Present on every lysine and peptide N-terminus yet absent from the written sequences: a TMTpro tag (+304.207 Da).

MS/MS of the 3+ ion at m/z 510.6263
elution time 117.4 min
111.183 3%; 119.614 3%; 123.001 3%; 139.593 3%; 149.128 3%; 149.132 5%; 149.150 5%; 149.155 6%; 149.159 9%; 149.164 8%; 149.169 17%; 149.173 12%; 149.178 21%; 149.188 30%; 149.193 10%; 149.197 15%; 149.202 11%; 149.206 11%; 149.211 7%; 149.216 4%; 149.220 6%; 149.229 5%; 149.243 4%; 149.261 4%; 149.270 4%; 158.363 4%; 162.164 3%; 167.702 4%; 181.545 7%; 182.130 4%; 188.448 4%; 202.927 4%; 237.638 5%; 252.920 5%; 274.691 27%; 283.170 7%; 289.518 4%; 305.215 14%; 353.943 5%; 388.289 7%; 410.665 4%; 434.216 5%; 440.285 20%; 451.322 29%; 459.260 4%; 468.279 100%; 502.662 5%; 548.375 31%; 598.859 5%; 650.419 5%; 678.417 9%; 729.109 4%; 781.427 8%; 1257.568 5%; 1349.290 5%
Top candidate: YPICNSPK
Match confidence: confident
Mods: only the fixed ones; Formula: C57[13C]14H114N12[15N]4O18S; Calculated mass: 1528.8569 Da; Intensity explained: 44%; Bonds covered: 5 of 7; Protein's organism: Mus musculus; Residues the ladder does not order: P2-I3, N5-S6
Marked peaks:
- b1, 468.28
- y2, 548.38
- y1, 451.32
- y2²⁺, 274.69
- a1, 440.29
- intact tag, 305.22
- b3, 678.42
- b4, 781.43
- a3, 650.42

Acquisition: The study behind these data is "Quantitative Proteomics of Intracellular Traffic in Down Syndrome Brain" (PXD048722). The sample is from Mus musculus. Experimental condition: strain: Ts65Dn x B6C3F1 offspring; material: cerebral cortex synaptic fraction; extract: Triton-insoluble synaptic fraction. The proteins underwent trypsin digestion. Tandem mass spectra were obtained on Orbitrap Fusion.